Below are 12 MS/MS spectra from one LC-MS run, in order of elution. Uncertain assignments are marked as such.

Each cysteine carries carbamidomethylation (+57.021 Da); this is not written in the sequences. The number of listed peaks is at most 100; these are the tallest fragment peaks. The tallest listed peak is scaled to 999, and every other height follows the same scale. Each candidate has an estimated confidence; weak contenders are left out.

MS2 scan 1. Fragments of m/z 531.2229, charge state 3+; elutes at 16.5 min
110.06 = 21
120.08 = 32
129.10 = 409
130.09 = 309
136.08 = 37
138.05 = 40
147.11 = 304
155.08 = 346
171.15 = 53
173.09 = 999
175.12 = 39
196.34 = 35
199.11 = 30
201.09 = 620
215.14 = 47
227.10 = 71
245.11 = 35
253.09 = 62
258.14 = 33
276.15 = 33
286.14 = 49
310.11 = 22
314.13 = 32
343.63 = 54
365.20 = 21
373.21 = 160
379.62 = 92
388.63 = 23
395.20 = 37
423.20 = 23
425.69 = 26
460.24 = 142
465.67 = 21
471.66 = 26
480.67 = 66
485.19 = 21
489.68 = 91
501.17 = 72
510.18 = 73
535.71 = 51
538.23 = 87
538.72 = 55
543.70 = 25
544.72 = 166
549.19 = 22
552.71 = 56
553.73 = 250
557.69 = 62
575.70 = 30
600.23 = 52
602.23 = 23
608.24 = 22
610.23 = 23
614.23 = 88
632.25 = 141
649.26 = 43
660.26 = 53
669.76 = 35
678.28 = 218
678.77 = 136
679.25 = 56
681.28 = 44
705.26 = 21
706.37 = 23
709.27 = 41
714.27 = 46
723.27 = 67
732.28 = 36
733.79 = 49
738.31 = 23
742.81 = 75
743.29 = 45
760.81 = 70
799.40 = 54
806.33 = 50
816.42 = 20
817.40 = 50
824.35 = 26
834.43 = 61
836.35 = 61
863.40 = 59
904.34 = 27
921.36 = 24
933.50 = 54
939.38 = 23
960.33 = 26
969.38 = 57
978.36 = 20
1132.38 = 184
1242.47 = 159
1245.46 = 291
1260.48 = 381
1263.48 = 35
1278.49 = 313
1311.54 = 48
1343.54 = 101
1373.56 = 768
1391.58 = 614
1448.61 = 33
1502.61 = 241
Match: AELGDHDENISPEK with a calcium ion in place of two protons (+37.947 Da) (unlocalised)
ID confidence: fairly confident
Other candidates: nothing close
Organism: Sordaria macrospora
Precursor neutral mass: 1590.647 Da
Labelled peaks:
y1-H2O+ 129.10
y1-NH3+ 130.09
y1+ 147.11
a2+ 173.09
int(PE-CO) 199.11
b2+ 201.09
int(PE) 227.10
int(DH) 253.09
y2-H2O+ 258.14
y2+ 276.15
int(LGD) 286.14
int(GDH) 310.11
int(SPE) 314.13
y3+ 373.21
b7-H2O++ 379.62
b7++ 388.63
int(LGDH) 423.20
y4+ 460.24
y8++ 485.19
b9-H2O++ 501.17
b9++ 510.18
y9-H2O++ 544.72
y9++ 553.73
y10-H2O++ 602.23
b11++ 610.23
b13-H2O++ 714.27
b13++ 723.27
y13++ 760.81
y7+ 816.42
y8+ 969.38
y11-H2O+ 1260.48
y11+ 1278.49
y12-H2O+ 1373.56
y12+ 1391.58
y13-H2O+ 1502.61

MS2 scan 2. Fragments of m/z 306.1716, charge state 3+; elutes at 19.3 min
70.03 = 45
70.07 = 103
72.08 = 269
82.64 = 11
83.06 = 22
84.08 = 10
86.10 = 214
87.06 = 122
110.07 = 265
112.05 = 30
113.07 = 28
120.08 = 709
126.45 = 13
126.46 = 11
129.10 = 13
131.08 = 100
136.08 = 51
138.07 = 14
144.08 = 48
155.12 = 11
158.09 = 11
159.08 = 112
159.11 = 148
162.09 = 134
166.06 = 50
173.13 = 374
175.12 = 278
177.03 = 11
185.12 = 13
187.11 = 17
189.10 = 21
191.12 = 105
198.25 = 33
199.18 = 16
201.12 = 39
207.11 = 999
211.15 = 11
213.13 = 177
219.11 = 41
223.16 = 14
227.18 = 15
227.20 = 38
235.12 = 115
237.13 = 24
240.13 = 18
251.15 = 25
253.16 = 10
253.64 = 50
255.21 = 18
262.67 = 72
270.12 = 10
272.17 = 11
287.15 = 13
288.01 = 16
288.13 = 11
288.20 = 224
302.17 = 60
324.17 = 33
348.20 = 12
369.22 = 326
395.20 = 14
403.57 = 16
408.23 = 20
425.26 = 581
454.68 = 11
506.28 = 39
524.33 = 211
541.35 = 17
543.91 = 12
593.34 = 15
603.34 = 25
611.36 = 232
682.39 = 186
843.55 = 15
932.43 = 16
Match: SFASVHLR
ID confidence: confident
Other candidates: nothing close
Formula: C41H65N13O11
Matched intensity: 70%
Organism: Sordaria macrospora
Precursor neutral mass: 915.493 Da
Stretches of unproven order: S1-F2
Labelled peaks:
Imm-V 72.08
Imm-L/I 86.10
Imm-H 110.07
Imm-F 120.08
int(AS-CO) 131.08
y1-NH3+ 158.09
int(AS) 159.08
int(SV-CO) 159.11
y1+ 175.12
int(SV) 187.11
int(FA-CO) 191.12
a2+ 207.11
y3++ 213.13
int(FA) 219.11
int(HL-CO) 223.16
int(VH) 237.13
int(HL) 251.15
y4++ 262.67
b3-H2O+ 288.13
y2+ 288.20
int(SVH) 324.17
y3-NH3+ 408.23
y3+ 425.26
y4+ 524.33
y5+ 611.36
y6+ 682.39

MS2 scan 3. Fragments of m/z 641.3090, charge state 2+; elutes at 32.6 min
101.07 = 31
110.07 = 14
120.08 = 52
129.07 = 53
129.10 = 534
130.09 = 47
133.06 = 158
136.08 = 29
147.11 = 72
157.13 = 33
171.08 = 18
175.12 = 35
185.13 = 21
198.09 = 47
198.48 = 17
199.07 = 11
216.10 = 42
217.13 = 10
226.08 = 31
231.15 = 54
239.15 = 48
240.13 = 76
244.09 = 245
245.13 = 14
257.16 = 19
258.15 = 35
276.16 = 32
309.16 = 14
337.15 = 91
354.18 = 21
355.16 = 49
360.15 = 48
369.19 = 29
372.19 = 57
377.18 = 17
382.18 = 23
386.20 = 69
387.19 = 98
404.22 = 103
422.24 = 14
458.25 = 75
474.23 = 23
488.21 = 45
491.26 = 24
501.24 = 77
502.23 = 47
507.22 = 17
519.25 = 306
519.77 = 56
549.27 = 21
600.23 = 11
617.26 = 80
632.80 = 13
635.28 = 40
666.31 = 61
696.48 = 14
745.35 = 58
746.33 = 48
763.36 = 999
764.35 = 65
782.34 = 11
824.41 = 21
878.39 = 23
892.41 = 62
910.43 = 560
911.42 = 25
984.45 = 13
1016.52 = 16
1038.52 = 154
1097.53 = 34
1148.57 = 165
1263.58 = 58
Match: N(+0.98)QKFPFDQEK
ID confidence: fairly confident
Other candidates: NQ(+0.98)KFPFDQEK [doubtful]
Formula: C58H84N14O19
Matched intensity: 75%
Organism: Sordaria macrospora
Precursor neutral mass: 1280.603 Da
Stretches of unproven order: N1-Q2, F6-E9
Labelled peaks (first sequence):
Imm-Q 101.07
Imm-F 120.08
y1-H2O+ 129.10
y1-NH3+ 130.09
y1+ 147.11
a2+ 216.10
int(FP-CO) 217.13
b2-H2O+ 226.08
b2+ 244.09
int(FP) 245.13
int(QK) 257.16
y2-H2O+ 258.15
b3-H2O+ 354.18
b3-NH3+ 355.16
int(PFD) 360.15
b3+ 372.19
y6++ 382.18
y3-H2O+ 386.20
y3-NH3+ 387.19
int(PFDQ) 488.21
a4+ 491.26
b4-H2O+ 501.24
b4-NH3+ 502.23
int(FPFD) 507.22
b4+ 519.25
y8++ 519.77
int(PFDQE) 617.26
precursor-NH3++ 632.80
y5+ 666.31
y6-NH3+ 746.33
y6+ 763.36
y7-H2O+ 892.41
y7+ 910.43
y8+ 1038.52
y9-H2O+ 1148.57

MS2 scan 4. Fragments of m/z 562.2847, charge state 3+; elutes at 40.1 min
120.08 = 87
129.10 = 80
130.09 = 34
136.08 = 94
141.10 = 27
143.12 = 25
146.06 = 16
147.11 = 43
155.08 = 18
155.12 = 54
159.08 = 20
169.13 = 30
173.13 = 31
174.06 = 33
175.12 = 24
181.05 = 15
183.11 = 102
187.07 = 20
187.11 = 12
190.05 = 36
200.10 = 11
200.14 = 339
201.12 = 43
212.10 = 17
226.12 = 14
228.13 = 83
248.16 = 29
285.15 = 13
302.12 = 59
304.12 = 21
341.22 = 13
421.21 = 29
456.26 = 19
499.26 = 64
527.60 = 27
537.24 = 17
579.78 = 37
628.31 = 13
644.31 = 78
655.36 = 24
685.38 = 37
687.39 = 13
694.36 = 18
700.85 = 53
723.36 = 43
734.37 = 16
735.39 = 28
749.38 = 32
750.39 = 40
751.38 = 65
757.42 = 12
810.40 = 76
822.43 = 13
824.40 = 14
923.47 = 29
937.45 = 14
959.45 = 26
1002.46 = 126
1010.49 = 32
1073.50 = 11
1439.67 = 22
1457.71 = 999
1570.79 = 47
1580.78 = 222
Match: NLGLERPNYENLN(-17.03)R
ID confidence: doubtful
Other candidates: NLGLERPNYEN(-17.03)LNR [doubtful]
Precursor neutral mass: 1683.832 Da
Labelled peaks (first sequence):
Imm-Y 136.08
y1+ 175.12
a2+ 200.14
int(PN) 212.10
b2+ 228.13
b3+ 285.15
int(GLER) 456.26
y4+ 499.26
y9++ 579.78
y5+ 628.31
y10++ 644.31
y11++ 700.85
y8+ 1002.46
y12+ 1457.71
y13+ 1570.79

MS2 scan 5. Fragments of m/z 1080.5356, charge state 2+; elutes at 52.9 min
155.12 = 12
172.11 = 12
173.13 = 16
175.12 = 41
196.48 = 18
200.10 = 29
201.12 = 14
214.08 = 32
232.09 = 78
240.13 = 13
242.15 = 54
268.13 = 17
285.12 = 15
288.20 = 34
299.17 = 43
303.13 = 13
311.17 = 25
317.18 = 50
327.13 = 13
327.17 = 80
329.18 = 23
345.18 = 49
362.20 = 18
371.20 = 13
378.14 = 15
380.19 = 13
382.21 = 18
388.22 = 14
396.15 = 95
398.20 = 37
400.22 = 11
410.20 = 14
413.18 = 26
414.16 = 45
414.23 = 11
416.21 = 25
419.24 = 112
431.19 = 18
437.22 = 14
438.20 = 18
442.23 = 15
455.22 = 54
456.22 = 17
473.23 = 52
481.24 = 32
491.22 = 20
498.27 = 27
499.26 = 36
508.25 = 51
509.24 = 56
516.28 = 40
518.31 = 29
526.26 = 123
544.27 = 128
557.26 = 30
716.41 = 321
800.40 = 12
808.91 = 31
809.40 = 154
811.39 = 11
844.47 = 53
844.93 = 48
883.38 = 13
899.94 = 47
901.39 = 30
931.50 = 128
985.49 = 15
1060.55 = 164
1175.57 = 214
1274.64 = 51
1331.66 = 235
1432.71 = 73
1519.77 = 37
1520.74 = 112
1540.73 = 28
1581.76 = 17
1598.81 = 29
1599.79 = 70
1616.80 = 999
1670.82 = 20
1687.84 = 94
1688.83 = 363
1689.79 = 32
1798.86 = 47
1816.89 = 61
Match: SGSIQAPSTGVDESQPTVMLR
ID confidence: confident
Other candidates: nothing close
Formula: C89H150N26O34S
Matched intensity: 67%
Organism: Sordaria macrospora
Precursor neutral mass: 2159.057 Da
Stretches of unproven order: S1-S3, P7-S8, P16-T17
Labelled peaks:
int(QA-CO) 172.11
int(SI-CO) 173.13
y1+ 175.12
int(QA) 200.10
int(SI) 201.12
b3-H2O+ 214.08
b3+ 232.09
int(IQ) 242.15
y2+ 288.20
int(SIQ-H2O) 311.17
a4+ 317.18
b4-H2O+ 327.17
int(SIQ) 329.18
b4+ 345.18
int(SIQA) 400.22
y3+ 419.24
int(PSTGV) 442.23
b5-H2O+ 455.22
b5+ 473.23
a6+ 516.28
y4+ 518.31
b6-H2O+ 526.26
b6+ 544.27
int(PSTGVD) 557.26
y6+ 716.41
y15++ 808.91
b9-H2O+ 811.39
y7+ 844.47
y17-NH3++ 899.94
y8+ 931.50
b11+ 985.49
y9+ 1060.55
y10+ 1175.57
y11+ 1274.64
y12+ 1331.66
y13+ 1432.71
y15+ 1616.80
y16-NH3+ 1670.82
y16+ 1687.84
y17-NH3+ 1798.86

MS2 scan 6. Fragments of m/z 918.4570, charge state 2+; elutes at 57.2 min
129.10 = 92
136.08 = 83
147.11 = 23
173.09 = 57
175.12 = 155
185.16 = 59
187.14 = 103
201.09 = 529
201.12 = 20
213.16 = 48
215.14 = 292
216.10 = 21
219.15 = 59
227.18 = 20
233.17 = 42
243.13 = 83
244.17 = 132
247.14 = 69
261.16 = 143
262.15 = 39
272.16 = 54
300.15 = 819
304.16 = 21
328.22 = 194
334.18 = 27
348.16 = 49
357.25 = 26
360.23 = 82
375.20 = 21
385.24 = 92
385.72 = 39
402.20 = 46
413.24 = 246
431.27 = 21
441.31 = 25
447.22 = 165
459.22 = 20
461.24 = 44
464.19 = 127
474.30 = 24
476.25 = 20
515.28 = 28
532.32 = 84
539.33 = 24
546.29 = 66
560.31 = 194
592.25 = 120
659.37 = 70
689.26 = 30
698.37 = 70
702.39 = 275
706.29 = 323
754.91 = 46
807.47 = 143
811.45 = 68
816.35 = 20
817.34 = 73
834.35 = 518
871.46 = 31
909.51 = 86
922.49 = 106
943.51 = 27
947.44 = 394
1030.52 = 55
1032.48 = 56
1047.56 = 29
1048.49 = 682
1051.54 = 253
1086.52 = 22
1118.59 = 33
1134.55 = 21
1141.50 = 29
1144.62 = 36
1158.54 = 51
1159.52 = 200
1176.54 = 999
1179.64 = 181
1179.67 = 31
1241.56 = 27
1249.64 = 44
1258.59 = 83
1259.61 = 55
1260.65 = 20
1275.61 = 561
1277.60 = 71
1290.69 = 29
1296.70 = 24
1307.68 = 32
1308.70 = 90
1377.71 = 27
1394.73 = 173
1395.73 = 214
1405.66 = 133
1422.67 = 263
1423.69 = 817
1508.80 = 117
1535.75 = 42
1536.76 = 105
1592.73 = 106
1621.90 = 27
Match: AEVIFVQTLQNQCER picked at isotope +1
ID confidence: fairly confident
Other candidates: nothing close
Formula: C78H127N23O26S
Matched intensity: 68%
Organism: Sordaria macrospora
Precursor neutral mass: 1834.899 Da (M+1 peak)
Stretches of unproven order: A1-E2
Labelled peaks:
a2+ 173.09
y1+ 175.12
int(VI-CO) 185.16
int(TL-CO) 187.14
b2+ 201.09
int(VI) 213.16
int(TL) 215.14
int(FV-CO) 219.15
int(IF-CO) 233.17
int(FV) 247.14
int(IF) 261.16
a3+ 272.16
b3+ 300.15
y2+ 304.16
int(VIF) 360.23
int(FVQ) 375.20
a4+ 385.24
b4+ 413.24
y3+ 464.19
b5+ 560.31
y4+ 592.25
b6+ 659.37
y5-NH3+ 689.26
y5+ 706.29
y6-H2O+ 816.35
y6-NH3+ 817.34
y6+ 834.35
b8-NH3+ 871.46
y7+ 947.44
y8+ 1048.49
y9-H2O+ 1158.54
y9-NH3+ 1159.52
y9+ 1176.54
y10-NH3+ 1258.59
y10+ 1275.61
y11-NH3+ 1405.66
y11+ 1422.67
y11+ M+1 1423.69
y12+ 1535.75
y12+ M+1 1536.76

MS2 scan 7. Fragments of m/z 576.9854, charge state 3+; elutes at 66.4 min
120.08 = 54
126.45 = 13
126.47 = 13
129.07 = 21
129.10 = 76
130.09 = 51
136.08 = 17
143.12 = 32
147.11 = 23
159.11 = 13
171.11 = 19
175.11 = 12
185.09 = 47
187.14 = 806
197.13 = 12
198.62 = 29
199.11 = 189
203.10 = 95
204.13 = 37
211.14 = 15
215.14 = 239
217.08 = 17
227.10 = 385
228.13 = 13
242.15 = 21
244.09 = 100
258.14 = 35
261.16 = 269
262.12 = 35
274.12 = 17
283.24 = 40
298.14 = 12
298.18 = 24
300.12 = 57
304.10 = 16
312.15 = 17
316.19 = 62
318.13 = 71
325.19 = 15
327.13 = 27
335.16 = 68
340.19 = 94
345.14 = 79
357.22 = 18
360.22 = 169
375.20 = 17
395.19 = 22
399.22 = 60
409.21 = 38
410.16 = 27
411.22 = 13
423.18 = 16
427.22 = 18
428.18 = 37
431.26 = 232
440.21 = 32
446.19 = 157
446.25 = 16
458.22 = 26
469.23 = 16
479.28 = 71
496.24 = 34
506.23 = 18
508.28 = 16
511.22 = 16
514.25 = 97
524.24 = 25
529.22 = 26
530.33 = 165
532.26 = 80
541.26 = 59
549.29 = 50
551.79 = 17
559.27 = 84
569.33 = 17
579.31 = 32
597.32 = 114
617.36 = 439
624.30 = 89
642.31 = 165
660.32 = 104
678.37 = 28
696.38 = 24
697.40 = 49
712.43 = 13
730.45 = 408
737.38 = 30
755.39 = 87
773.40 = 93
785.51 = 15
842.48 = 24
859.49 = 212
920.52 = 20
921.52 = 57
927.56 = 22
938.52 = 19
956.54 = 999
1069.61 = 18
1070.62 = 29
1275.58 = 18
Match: TITTDQLPELSVAVGGK
ID confidence: confident
Other candidates: nothing close
Formula: C75H129N19O27
Matched intensity: 81%
Organism: Sordaria macrospora
Precursor neutral mass: 1727.934 Da
Stretches of unproven order: T1-I2, T4-D5
Labelled peaks:
y1-H2O+ 129.10
y1-NH3+ 130.09
int(VA-CO) 143.12
y1+ 147.11
int(VA) 171.11
int(TT-CO) 175.11
int(TT-H2O) 185.09
a2+ 187.14
b2-H2O+ 197.13
int(PE-CO) 199.11
int(TT) 203.10
y2+ 204.13
int(LP) 211.14
b2+ 215.14
int(TD) 217.08
int(PE) 227.10
int(AVG) 228.13
int(QL) 242.15
int(DQ) 244.09
int(SVA) 258.14
y3+ 261.16
b3-H2O+ 298.18
int(TTD-H2O) 300.12
b3+ 316.19
int(TTD) 318.13
int(TDQ-H2O) 327.13
int(LPE) 340.19
int(TDQ) 345.14
y8-NH3++ 357.22
y4+ 360.22
b4-H2O+ 399.22
int(PELS) 427.22
y5+ 431.26
int(TTDQ) 446.19
int(TDQL) 458.22
b5-H2O+ 514.25
y6+ 530.33
b5+ 532.26
int(PELSVA) 597.32
y7+ 617.36
b6-H2O+ 642.31
b6+ 660.32
y8-H2O+ 712.43
y8+ 730.45
b7-H2O+ 755.39
b7+ 773.40
y9+ 859.49
y10+ 956.54

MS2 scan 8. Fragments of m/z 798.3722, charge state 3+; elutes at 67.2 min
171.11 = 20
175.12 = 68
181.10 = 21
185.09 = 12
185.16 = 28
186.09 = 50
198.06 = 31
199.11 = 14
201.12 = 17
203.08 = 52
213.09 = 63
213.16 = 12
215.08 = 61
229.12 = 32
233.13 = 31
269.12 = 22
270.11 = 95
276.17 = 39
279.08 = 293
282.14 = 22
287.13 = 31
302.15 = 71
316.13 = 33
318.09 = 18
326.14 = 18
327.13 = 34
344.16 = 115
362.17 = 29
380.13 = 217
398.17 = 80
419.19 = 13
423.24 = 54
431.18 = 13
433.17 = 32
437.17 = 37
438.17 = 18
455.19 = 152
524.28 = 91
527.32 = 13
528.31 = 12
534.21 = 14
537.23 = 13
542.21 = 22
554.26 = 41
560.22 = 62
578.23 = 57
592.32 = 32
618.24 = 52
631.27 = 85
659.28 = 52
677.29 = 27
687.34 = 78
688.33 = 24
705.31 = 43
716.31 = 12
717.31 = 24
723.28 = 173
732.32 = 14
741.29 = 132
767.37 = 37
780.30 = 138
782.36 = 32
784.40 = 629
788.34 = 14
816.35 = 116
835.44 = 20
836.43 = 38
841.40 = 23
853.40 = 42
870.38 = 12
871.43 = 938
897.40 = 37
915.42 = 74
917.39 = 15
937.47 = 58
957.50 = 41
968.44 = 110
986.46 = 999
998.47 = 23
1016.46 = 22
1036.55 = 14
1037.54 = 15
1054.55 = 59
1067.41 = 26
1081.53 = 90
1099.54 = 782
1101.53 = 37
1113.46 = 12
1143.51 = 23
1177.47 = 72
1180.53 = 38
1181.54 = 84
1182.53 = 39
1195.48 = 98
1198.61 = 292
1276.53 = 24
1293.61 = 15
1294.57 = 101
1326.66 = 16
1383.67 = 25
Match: M(+15.99)MTPTYGPDGQVLDSPYTFTR
ID confidence: leaning
Other candidates: MM(+15.99)TPTYGPDGQVLDSPYTFTR [doubtful]
Organism: Sordaria macrospora
Precursor neutral mass: 2392.095 Da
Labelled peaks (first sequence):
int(TP-CO) 171.11
y1+ 175.12
int(TP-H2O) 181.10
int(SP) 185.09
int(VL-CO) 185.16
int(GQ) 186.09
int(TP) 199.11
int(LD-CO) 201.12
int(PD) 213.09
int(VL) 213.16
b2-CH4SO+ 215.08
int(LD) 229.12
int(GPD) 270.11
y2+ 276.17
b2+ 279.08
b3-CH4SO+ 316.13
int(GPDG) 327.13
int(PTY-H2O) 344.16
int(PTY) 362.17
b3+ 380.13
int(PDGQ) 398.17
int(PTYG) 419.19
y3+ 423.24
int(YGPD) 433.17
y4+ 524.28
b5-H2O+ 560.22
b5+ 578.23
int(PTYGPD) 631.27
b6-CH4SO+ 677.29
y5+ 687.34
b6-H2O+ 723.28
b6+ 741.29
y6-NH3+ 767.37
b7-H2O+ 780.30
y6+ 784.40
y7+ 871.43
y8-H2O+ 968.44
y8+ 986.46
y18-H2O++ 998.47
b10+ 1067.41
y9-H2O+ 1081.53
y9+ 1099.54
b11-H2O+ 1177.47
b11+ 1195.48
y10+ 1198.61
b12-H2O+ 1276.53
y11+ 1326.66
y12+ 1383.67

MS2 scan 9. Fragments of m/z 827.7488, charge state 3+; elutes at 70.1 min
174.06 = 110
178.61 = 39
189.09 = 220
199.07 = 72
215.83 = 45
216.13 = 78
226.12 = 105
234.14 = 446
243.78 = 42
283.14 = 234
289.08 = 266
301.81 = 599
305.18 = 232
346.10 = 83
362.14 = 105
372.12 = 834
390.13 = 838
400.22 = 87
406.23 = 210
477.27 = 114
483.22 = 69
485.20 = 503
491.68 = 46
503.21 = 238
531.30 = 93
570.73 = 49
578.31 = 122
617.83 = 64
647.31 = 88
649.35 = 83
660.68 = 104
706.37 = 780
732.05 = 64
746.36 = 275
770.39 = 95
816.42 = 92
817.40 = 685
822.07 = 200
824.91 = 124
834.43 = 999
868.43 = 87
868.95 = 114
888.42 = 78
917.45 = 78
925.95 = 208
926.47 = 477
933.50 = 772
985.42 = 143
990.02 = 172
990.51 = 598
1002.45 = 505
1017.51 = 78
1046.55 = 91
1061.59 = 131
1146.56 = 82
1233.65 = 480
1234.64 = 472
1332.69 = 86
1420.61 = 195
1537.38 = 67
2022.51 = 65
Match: (+43.01)-MDTIKNAANFVGDKVQGATATASK
ID confidence: leaning
Other candidates: nothing close
Precursor neutral mass: 2480.225 Da
Labelled peaks:
y2-H2O+ 216.13
y2+ 234.14
y3+ 305.18
int(VGDK) 400.22
y4+ 406.23
y5+ 477.27
y11++ 531.30
y6+ 578.31
y7+ 649.35
y8+ 706.37
b6+ 746.36
y9-H2O+ 816.42
b7+ 817.40
precursor-NH3+++ 822.07
y9+ 834.43
b8+ 888.42
y10+ 933.50
b9-NH3+ 985.42
b9+ 1002.45
y11+ 1061.59
y13+ 1233.65
y14+ 1332.69

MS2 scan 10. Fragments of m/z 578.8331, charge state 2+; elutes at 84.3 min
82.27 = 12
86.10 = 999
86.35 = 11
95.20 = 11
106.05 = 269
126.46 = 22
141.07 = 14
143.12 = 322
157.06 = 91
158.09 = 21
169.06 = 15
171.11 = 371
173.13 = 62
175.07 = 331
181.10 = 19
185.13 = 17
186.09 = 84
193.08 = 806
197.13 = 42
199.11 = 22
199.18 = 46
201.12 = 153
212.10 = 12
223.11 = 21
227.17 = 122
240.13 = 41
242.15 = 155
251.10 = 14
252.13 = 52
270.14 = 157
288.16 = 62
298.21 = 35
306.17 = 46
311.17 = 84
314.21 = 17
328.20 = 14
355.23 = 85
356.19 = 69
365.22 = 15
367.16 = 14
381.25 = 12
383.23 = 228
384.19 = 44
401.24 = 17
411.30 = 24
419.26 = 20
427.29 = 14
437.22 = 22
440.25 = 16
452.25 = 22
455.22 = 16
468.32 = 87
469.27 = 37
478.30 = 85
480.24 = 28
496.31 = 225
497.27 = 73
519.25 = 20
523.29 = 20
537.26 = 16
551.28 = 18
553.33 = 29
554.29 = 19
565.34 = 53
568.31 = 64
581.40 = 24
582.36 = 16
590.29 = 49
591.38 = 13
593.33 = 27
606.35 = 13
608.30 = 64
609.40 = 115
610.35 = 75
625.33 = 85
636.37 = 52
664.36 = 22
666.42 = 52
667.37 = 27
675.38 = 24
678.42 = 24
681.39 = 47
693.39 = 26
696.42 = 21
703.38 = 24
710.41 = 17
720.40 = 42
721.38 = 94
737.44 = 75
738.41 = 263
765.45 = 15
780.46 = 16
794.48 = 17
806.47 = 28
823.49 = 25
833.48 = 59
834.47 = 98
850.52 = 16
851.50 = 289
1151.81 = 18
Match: GLANPTALLLSS
ID confidence: confident
Other candidates: nothing close
Formula: C51H89N13O17
Matched intensity: 76%
Organism: Sordaria macrospora
Precursor neutral mass: 1155.652 Da
Stretches of unproven order: G1-L2, P5-T6
Labelled peaks:
Imm-L/I 86.10
y1+ 106.05
a2+ 143.12
int(AN-CO) 158.09
b2+ 171.11
int(LS-CO) 173.13
y2-H2O+ 175.07
int(PT-H2O) 181.10
int(LA) 185.13
int(AN) 186.09
y2+ 193.08
int(PT) 199.11
int(LL-CO) 199.18
int(LS) 201.12
int(NP) 212.10
int(LL) 227.17
b3+ 242.15
int(PTA-H2O) 252.13
int(PTA) 270.14
y3-H2O+ 288.16
int(ALL) 298.21
y3+ 306.17
int(LLS) 314.21
a4+ 328.20
b4+ 356.19
int(PTAL) 383.23
int(ANPT) 384.19
y4-H2O+ 401.24
int(ALLL) 411.30
int(LLLS) 427.29
int(PTALL) 496.31
b6-NH3+ 537.26
b6+ 554.29
b7-NH3+ 608.30
int(PTALLL) 609.40
b7+ 625.33
a8+ 710.41
b8-H2O+ 720.40
b8-NH3+ 721.38
b8+ 738.41
b9-H2O+ 833.48
b9-NH3+ 834.47
b9+ 851.50

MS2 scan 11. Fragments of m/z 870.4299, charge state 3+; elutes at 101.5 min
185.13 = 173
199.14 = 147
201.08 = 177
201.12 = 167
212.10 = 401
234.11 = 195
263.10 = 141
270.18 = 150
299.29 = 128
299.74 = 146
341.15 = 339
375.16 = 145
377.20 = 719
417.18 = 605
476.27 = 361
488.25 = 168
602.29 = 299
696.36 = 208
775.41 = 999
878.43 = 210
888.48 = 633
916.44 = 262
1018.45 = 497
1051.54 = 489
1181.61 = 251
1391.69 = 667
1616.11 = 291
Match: IGVW(+31.99)NPGFDVTPNEYIDAIVTEK
ID confidence: tentative
Other candidates: nothing close
Precursor neutral mass: 2608.268 Da
Labelled peaks:
int(AI) 185.13
int(VT) 201.12
int(NP) 212.10
int(FD) 263.10
b3+ 270.18
int(PNE) 341.15
int(GVW(+31.99)) 375.16
y3+ 377.20
int(PGFD) 417.18
y4+ 476.27
b4+ 488.25
b5+ 602.29
y12++ 696.36
y7+ 775.41
b9+ 1018.45
y12+ 1391.69

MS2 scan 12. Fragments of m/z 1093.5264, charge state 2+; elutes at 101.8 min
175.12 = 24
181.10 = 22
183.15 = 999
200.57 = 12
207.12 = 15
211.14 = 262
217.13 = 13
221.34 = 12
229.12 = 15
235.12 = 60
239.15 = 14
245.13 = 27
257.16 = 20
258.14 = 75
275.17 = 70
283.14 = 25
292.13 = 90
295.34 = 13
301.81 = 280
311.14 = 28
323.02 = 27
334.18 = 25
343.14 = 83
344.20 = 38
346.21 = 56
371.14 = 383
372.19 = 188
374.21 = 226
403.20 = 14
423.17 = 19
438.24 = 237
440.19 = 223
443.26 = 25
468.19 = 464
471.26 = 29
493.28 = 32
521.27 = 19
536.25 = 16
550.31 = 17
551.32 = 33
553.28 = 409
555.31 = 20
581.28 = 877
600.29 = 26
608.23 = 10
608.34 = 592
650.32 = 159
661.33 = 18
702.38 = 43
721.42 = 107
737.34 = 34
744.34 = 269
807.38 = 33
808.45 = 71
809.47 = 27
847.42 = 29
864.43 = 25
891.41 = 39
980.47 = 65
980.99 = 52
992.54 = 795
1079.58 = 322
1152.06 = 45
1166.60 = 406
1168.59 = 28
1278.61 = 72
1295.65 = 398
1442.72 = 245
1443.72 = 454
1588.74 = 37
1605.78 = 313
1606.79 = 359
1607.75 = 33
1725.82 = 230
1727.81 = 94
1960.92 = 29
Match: CN(-17.03)LPIYFESSPSSIGLYQK
ID confidence: leaning
Other candidates: nothing close
Precursor neutral mass: 2185.038 Da
Labelled peaks:
int(LP-CO) 183.15
int(LP) 211.14
y2-H2O+ 257.16
y2-NH3+ 258.14
y2+ 275.17
int(YF-CO) 283.14
int(YQ) 292.13
int(YF) 311.14
a3+ 343.14
b3+ 371.14
int(PIY) 374.21
y3+ 438.24
a4+ 440.19
b4+ 468.19
y4+ 551.32
a5+ 553.28
int(PSSIGL) 555.31
b5+ 581.28
y5+ 608.34
int(PIYFE) 650.32
y6+ 721.42
b6+ 744.34
y7+ 808.45
b7+ 891.41
y9+ 992.54
y10+ 1079.58
y11+ 1166.60
y12-NH3+ 1278.61
y12+ 1295.65
y13+ 1442.72
y14+ 1605.78
y14+ M+1 1606.79

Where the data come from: The material is from Sordaria macrospora. Sample conditions: strain: R19027 (wild type); genotype: wild type; genome: PRJNA391581; material: mycelium; time: 7 days; medium: BMM liquid medium; method: trypsin digestion, pH 8. The proteins were cleaved with trypsin.